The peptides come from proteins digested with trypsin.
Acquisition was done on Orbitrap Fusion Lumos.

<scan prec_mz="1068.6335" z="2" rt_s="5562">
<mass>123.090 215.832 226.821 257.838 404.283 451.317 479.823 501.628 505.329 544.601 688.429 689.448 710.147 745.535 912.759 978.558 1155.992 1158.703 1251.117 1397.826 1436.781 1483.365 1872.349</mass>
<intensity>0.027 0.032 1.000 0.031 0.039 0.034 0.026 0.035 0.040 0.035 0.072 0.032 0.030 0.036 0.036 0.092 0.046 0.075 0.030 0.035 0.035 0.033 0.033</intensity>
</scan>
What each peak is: 404.283 b1, 451.317 y1, 505.329 b2, 689.448 b4, 978.558 y6, 1158.703 b8
Proposed peptides: {"[+304.2071]-VTLAQLLDPMVEAK[+304.2071]": 0.90}
Modifications: a TMTpro tag on the N-terminus and a TMTpro tag on K14
Molecular formula: C84[13C]14H168N18[15N]4O27S
Intensity explained: 17%
Measured neutral mass: 2135.252 Da
Order not fixed by the main ion series: L3-A4, Q5-D8, P9-A13